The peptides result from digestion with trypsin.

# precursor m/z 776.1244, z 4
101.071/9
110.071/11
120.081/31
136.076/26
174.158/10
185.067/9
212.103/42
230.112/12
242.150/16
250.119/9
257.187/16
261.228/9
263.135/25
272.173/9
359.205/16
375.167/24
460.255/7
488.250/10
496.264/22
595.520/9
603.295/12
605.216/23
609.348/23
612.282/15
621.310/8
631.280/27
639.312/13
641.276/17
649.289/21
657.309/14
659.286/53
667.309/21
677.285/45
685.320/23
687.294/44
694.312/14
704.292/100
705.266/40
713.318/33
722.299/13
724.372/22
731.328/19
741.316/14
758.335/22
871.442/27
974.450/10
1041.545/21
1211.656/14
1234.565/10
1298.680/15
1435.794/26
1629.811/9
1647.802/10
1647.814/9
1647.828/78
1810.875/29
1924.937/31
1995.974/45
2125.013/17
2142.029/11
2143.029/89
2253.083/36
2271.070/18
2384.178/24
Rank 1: DDPNYILQFANYPN[Deamidated]HSGLGLFDIHSPR
Estimated probability: 75%
Could also be: DDPNYILQFAN[Deamidated]YPNHSGLGLFDIHSPR (15%)
Same sequence; the site is what is uncertain.
Observed mass: 3100.468 Da
Peak labels under the best match:
101.071 → imm Q
110.071 → imm H
120.081 → imm F
136.076 → imm Y
212.103 → int(PN)
242.150 → int(LQ)
272.173 → y2
359.205 → y3
375.167 → int(PNY)
460.255 → int(LQFA)
488.250 → int(PNYI)
496.264 → y4
605.216 → b5
609.348 → y5
724.372 → y6
871.442 → y7
1041.545 → y9
1211.656 → y11
1298.680 → y12
1629.811 → y15-H2O
1647.828 → y15
1810.875 → y16
1924.937 → y17
1995.974 → y18
2125.013 → y19-H2O
2143.029 → y19
2253.083 → y20-H2O
2271.070 → y20
2384.178 → y21